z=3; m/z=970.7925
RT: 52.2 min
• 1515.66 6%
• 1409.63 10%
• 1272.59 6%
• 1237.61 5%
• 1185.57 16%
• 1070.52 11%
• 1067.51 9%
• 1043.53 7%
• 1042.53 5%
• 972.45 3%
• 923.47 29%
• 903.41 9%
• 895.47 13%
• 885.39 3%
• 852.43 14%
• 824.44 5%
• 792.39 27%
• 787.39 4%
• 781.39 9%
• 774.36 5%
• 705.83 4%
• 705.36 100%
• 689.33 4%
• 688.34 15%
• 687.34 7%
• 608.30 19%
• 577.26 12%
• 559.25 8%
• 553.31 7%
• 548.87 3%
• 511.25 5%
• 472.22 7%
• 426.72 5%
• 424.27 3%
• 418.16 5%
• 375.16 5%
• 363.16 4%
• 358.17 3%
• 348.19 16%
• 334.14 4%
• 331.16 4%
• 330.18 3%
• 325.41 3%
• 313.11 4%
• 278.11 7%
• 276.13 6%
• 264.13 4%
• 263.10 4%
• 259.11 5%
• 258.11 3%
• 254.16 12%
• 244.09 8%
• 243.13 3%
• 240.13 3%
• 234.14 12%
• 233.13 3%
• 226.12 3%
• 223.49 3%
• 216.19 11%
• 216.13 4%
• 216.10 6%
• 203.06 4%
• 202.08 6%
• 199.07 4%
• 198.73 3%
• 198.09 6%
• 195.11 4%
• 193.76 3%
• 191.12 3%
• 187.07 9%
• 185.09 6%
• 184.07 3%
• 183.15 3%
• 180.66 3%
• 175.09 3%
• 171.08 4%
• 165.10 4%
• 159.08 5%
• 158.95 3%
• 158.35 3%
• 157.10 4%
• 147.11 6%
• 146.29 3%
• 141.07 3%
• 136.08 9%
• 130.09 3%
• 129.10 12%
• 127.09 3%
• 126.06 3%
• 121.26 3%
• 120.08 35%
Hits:
1. RPGIEGGNAAFDSGGEGTGLFQSPPYNSK [99%]
Modified residues: none | Matched intensity: 79% | Measured neutral mass: 2909.356 Da | Residues whose order the peaks leave open: R1-P2, G3-I4, G6-N8, G14-E16, G17-T18, G19-L20, F21-Q22
Assignments: imm(F) 120.08 | y1-H2O 129.10 | y1-NH3 130.09 | imm(Y) 136.08 | internal GT-H2O 141.07 | y1 147.11 | internal SP-CO 157.10 | internal GT 159.08 | internal NS-H2O 184.07 | internal SP 185.09 | internal EG 187.07 | internal PP 195.11 | internal QS-H2O 198.09 | internal NS 202.08 | internal DS 203.06 | internal QS 216.10 | y2-H2O 216.13 | y2 234.14 | internal IE 243.13 | internal EGG 244.09 | b2 254.16 | internal FD 263.10 | internal FQ 276.13 | internal YN 278.11 | y3-H2O 330.18 | y3-NH3 331.16 | internal AFD 334.14 | y3 348.19 | internal PPY 358.17 | internal FQS 363.16 | internal PYN 375.16 | b4 424.27 | b9++ 426.72 | internal PPYN 472.22 | y4 511.25 | b5 553.31 | internal PPYNS 559.25 | y5 608.30 | y6-H2O 687.34 | y6-NH3 688.34 | y13-H2O++ 689.33 | y6 705.36 | b8 781.39 | y7 792.39 | a9 824.44 | b9 852.43 | a10 895.47 | y8-NH3 903.41 | b10 923.47 | y9 1067.51 | b11 1070.52 | b12 1185.57 | y11 1237.61 | b13 1272.59 | b16 1515.66

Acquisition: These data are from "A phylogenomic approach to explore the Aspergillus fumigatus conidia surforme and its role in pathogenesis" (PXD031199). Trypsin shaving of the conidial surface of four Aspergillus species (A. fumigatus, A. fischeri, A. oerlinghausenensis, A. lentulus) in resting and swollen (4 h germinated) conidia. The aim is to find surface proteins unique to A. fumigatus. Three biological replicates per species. Recorded for this sample: material: conidial surface peptides (trypsin shaving); medium: potato dextrose agar. The protease used was trypsin. Note that the instrument was Q Exactive HF.